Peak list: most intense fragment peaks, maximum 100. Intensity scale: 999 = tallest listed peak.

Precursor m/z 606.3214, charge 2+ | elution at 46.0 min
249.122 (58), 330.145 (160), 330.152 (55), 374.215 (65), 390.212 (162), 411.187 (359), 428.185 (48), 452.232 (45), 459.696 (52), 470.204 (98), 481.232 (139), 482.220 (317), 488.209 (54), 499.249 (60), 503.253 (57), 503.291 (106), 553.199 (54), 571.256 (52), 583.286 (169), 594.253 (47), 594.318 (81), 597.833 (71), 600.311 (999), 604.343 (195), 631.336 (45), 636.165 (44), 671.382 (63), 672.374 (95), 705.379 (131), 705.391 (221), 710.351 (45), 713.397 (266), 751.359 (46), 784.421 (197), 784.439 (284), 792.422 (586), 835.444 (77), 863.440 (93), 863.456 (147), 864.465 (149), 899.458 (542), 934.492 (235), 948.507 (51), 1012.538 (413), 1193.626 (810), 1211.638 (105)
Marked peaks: 374.22 (y3 +AQR), 503.25 (y4 +E), 600.31 (y5 +P), 713.40 (y6 +L), 784.44 (y7 +A), 899.46 (y8 +D), 1012.54 (y9 +I), 499.25 (b5), 583.29 (y5-NH3), 411.19 (b4-NH3), 481.23 (b5-H2O), 482.22 (b5-NH3), 594.32 (b6-H2O), 1211.64 (prec)
First choice: QAIDALPEAQR (prob. 99%)
PTMs: none
Elemental formula: C51H86N16O18
Monoisotopic mass: 1210.6306 Da
Precursor neutral mass: 1210.628 Da
Looks chimeric with: EFAASTTLSAGR (2+, m/z 605.81): 390.21 (y4), 503.29 (y5), 604.34 (y6), 705.39 (y7), 792.42 (y8), 863.46 (y9), 934.49 (y10)

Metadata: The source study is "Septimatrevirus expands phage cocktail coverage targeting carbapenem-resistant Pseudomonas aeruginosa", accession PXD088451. Digestion of the proteins employed trypsin. Instrument = timsTOF HT.